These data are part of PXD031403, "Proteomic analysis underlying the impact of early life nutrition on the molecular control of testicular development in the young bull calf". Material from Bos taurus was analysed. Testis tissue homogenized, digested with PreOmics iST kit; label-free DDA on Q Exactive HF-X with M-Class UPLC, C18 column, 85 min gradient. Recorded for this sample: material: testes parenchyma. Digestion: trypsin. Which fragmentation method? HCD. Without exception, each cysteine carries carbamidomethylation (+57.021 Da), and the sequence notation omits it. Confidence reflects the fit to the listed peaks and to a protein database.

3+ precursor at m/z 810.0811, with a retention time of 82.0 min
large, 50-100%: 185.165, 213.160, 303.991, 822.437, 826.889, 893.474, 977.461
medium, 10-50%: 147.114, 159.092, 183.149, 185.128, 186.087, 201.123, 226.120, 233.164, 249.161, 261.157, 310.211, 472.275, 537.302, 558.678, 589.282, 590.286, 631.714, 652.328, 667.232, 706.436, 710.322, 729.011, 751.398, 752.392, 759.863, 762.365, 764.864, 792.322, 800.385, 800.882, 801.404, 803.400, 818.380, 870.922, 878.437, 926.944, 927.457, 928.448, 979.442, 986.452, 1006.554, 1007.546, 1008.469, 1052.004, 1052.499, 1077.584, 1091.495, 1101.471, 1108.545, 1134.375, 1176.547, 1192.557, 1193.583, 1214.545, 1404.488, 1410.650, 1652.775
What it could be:
1. LVLSYSLPQNVLENCPSHTEK (probable, 90%)
Formula: C106H170N28O35S
Monoisotopic mass: 2427.2104 Da
Explained intensity: 28%
Bonds covered: 8 of 20
Protein: Ubiquitin carboxyl-terminal hydrolase 28 (USP28, A0A3Q1MAA7)
Neutral mass: 2427.221 Da
Order not fixed by the main ion series: L1-V2, S6-L7, P8-V11, E13-E20
Peak labels: y1 = 147.114 | a2 = 185.165 | b2 = 213.160 | y14-NH3^2 = 818.380 | y14^2 = 826.889 | y16^2 = 926.944 | y17^2 = 1008.469 | y18^2 = 1052.004 | y18^2 13C = 1052.499 | y9 = 1101.471 | y19^2 = 1108.545 | y10 = 1214.545 | y12-NH3 = 1410.650 | y14 = 1652.775